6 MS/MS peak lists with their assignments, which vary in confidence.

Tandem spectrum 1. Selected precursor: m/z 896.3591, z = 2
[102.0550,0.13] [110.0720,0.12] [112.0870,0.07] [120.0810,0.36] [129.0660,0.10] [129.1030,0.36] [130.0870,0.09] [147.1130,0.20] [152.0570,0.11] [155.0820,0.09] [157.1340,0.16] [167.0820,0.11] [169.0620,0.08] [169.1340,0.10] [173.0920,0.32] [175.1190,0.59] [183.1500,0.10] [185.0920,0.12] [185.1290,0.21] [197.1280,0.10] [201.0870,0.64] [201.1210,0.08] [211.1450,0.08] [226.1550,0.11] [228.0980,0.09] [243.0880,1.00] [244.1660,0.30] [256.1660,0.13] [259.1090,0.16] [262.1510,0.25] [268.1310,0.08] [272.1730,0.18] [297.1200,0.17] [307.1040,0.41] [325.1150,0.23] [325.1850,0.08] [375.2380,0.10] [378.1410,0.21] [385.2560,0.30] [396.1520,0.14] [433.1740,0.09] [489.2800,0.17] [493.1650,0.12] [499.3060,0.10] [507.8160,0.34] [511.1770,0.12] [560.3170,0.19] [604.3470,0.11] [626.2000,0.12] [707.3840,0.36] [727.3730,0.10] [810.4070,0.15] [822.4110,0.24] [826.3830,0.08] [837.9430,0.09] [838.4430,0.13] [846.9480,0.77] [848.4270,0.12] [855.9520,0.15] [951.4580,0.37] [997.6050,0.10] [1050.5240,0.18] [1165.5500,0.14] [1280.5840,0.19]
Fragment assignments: y1 (175.1190); y2 (262.1510); y3 (375.2380); y4 (489.2800); y5 (560.3170); y6 (707.3840); y7 (822.4110); y8 (951.4580); y9 (1050.5240); y10 (1165.5500); y11 (1280.5840); b2-H2O (169.0620); a1 (102.0550); Imm-R-NH3 (112.0870); Imm-F (120.0810)
Interpretation: EGSS[Phospho]ADDVEDFANISR, medium, 65%; or EGS[Phospho]SADDVEDFANISR, very low, 35%
Localization is not certain.
From protein: EF hand domain-containing protein (NCU09469, Q7SC12) | Neutral mass: 1790.704 Da

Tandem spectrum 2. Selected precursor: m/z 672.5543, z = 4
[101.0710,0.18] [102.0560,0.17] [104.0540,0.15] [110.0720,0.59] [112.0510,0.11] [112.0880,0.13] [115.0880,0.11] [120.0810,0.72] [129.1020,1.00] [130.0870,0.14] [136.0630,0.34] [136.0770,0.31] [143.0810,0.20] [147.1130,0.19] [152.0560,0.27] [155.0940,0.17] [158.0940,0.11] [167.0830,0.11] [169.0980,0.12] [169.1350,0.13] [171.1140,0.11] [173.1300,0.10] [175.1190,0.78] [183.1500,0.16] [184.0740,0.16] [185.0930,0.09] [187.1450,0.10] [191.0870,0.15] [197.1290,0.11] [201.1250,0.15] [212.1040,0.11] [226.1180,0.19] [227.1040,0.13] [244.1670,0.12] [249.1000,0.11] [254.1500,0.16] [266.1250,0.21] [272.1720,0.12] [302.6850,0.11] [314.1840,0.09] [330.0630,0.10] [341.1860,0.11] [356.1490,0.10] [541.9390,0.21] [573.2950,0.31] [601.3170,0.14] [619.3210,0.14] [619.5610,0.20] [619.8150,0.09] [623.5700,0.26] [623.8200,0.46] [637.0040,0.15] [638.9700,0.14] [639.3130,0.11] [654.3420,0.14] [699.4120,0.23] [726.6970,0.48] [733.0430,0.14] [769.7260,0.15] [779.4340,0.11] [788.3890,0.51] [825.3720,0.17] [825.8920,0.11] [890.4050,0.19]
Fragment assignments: y1 (175.1190); y8 (890.4050); y10^2 (573.2950); b4 (314.1840); y1-NH3 (158.0940); b2-NH3 (169.0980); b3-NH3 (226.1180); Imm-E (102.0560); Imm-M (104.0540); Imm-R-NH3 (112.0880)
Interpretation: KGGAPS[Phospho]LAADS[Phospho]RPSSVRPEAAMSER, very low, 20%; or KGGAPS[Phospho]LAADSRPSS[Phospho]VRPEAAMSER, very low, 10%; or KGGAPSLAADS[Phospho]RPSS[Phospho]VRPEAAMSER, very low, 10%; or KGGAPS[Phospho]LAADSRPS[Phospho]SVRPEAAMSER, very low, 10%
Localization is not certain.
Neutral mass: 2686.188 Da

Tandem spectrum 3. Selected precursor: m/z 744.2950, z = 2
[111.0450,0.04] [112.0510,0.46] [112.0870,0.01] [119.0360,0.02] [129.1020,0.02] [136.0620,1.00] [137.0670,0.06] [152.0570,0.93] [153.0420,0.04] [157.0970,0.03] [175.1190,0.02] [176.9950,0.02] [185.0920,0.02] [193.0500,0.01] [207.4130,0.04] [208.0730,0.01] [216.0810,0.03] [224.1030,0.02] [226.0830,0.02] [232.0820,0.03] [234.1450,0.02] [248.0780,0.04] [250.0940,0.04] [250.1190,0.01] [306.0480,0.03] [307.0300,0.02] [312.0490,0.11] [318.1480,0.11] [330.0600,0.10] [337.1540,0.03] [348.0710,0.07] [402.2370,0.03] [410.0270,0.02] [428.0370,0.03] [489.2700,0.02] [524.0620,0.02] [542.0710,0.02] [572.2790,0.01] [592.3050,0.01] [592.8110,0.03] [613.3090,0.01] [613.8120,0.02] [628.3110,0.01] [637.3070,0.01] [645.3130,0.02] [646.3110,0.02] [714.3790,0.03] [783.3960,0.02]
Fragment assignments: y2 (234.1450); y4 (402.2370); y5 (489.2700); y8 (714.3790); b2 (185.0920); y1-H2O (129.1020); y9-H3PO4 (783.3960); a2 (157.0970)
Interpretation: SPTS[Phospho]PGS[Phospho]PGASPASK, very low, 30%; or S[Phospho]PTSPGS[Phospho]PGASPASK, very low, 25%; or SPT[Phospho]SPGS[Phospho]PGASPASK, very low, 25%
Localization is not certain.
From protein: Uncharacterized protein (NCU01283, V5IMD1) | Neutral mass: 1486.575 Da

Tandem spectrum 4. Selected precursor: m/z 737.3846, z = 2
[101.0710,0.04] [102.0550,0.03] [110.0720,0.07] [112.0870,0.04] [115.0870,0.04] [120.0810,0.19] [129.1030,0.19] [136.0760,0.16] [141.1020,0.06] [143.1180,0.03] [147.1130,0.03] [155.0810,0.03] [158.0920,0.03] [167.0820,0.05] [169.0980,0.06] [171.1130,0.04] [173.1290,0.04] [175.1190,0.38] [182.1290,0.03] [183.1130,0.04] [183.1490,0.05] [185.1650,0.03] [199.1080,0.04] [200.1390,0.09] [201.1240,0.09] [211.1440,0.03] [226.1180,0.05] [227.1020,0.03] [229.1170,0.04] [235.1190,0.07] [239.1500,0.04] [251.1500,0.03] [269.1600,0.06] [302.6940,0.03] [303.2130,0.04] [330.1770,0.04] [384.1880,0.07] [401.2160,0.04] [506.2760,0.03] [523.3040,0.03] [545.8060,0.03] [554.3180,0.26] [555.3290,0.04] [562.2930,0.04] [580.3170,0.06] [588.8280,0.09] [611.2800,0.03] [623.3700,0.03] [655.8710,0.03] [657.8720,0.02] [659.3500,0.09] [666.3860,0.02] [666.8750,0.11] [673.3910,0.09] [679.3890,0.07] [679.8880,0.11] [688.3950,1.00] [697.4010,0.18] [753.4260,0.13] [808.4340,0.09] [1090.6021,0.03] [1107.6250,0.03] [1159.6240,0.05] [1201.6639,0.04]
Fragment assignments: y1 (175.1190); y3 (401.2160); y7 (753.4260); y10 (1107.6250); y10^2 (554.3180); b2 (200.1390); y1-NH3 (158.0920); y3-NH3 (384.1880); y10-NH3 (1090.6021); y10-NH3^2 (545.8060); y11-H3PO4^2 (588.8280); b2-H2O (182.1290); b2-NH3 (183.1130); b3-H3PO4 (269.1600); b6-H3PO4 (623.3700); b12-H3PO4 (1201.6639); parent-H3PO4^2 (688.3950); PA-CO internal (141.1020); PA internal (169.0980); PT-CO internal (171.1130); LP-CO internal (183.1490); PT internal (199.1080); LP internal (211.1440); PE internal (227.1020); Imm-E (102.0550); Imm-R-NH3 (112.0870)
Interpretation: AKS[Phospho]PTRPAALPER, fairly high, 90%
PTMs: phosphorylation on S3 | Elemental formula: C60H105N20O21P | Calculated monoisotopic mass: 1472.7501 Da | Share of listed intensity explained: 54% | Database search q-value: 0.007 | From protein: Mucin-7 (NCU02952, Q7SHF2) | Neutral mass: 1472.755 Da

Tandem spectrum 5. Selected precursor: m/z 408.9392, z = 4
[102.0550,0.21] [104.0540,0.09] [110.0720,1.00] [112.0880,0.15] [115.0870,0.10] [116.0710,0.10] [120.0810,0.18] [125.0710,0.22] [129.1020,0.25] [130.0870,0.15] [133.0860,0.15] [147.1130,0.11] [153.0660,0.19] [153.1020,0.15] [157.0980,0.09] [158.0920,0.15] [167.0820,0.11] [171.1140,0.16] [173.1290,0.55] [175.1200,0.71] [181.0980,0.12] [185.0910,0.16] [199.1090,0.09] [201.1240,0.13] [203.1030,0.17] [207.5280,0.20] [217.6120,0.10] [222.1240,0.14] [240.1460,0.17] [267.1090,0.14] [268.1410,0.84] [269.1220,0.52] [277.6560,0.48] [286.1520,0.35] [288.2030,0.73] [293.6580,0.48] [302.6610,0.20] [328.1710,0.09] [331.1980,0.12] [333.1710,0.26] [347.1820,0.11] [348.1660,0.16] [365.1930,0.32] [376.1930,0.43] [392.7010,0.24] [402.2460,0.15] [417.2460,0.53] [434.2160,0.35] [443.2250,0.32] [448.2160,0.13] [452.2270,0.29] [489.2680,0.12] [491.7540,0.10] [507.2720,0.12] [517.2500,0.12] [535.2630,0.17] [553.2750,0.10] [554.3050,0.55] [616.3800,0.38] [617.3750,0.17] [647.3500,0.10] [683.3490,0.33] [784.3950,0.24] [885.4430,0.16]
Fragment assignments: y1 (175.1200); y2 (288.2030); y3 (417.2460); y4 (554.3050); y4^2 (277.6560); y5 (683.3490); y6 (784.3950); y6^2 (392.7010); y7 (885.4430); y7^2 (443.2250); y8^2 (491.7540); y8^3 (328.1710); b2 (286.1520); y1-NH3 (158.0920); y5-H2O^2 (333.1710); y7-H2O^2 (434.2160); b2-H2O (268.1410); b2-NH3 (269.1220); b3-H2O (365.1930); b4-H2O (452.2270); b5-H3PO4 (553.2750); b7-H3PO4^2 (376.1930); a1 (102.0550); PS-CO internal (157.0980); PS-H2O internal (167.0820); PT-CO internal (171.1140); PT-H2O internal (181.0980); PS internal (185.0910); PT internal (199.1090); TT internal (203.1030); EH internal (267.1090); Imm-H (110.0720); Imm-R-NH3 (112.0880)
Interpretation: ERPST[Phospho]PTTEHELR, low, 60%; or ERPS[Phospho]TPTTEHELR, very low, 35%
Localization is not certain.
From protein: Chitin synthase regulator 3 (NCU02351, V5IML5) | Neutral mass: 1631.728 Da

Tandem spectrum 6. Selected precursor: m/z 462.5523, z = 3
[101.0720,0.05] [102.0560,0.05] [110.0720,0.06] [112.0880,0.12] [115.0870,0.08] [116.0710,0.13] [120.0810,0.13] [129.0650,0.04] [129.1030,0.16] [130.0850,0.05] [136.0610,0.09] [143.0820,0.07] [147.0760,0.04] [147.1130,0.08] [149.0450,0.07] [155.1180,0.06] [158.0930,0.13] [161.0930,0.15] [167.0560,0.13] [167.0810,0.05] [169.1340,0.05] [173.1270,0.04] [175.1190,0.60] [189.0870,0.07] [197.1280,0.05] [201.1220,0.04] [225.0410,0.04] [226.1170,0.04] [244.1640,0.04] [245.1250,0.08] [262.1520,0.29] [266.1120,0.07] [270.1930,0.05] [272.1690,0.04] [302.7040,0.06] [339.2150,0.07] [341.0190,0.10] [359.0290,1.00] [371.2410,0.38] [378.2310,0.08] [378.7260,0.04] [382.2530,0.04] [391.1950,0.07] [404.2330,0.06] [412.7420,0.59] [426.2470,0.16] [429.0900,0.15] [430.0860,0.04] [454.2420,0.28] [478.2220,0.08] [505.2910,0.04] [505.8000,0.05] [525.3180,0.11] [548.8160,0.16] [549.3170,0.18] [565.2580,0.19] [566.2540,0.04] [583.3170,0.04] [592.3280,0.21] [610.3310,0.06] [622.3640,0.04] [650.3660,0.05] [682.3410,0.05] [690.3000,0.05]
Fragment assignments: y1 (175.1190); y3 (391.1950); y4 (478.2220); y5 (565.2580); b2 (270.1930); y1-NH3 (158.0930); b3-H2O (339.2150); b4-H3PO4 (426.2470); b5-H3PO4^2 (262.1520); b6-H3PO4 (610.3310); b6-H2O (690.3000); Imm-E (102.0560); Imm-R-NH3 (112.0880)
Interpretation: RLSS[Phospho]PSLSSSER, medium, 65%; or RLS[Phospho]SPSLSSSER, very low, 30%
Localization is not certain.
From protein: histidine kinase (NCU01823, Q7RWB9) | Neutral mass: 1384.635 Da

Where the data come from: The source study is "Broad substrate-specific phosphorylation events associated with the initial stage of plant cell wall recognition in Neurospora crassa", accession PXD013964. The biological source of the sample is Neurospora crassa. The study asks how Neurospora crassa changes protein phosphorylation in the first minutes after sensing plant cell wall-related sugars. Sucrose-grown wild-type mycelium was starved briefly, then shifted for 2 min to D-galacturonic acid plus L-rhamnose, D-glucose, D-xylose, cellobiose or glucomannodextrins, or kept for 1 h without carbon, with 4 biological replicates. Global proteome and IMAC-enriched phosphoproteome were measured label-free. The proteins underwent trypsin digestion. Spectrometer: Q Exactive.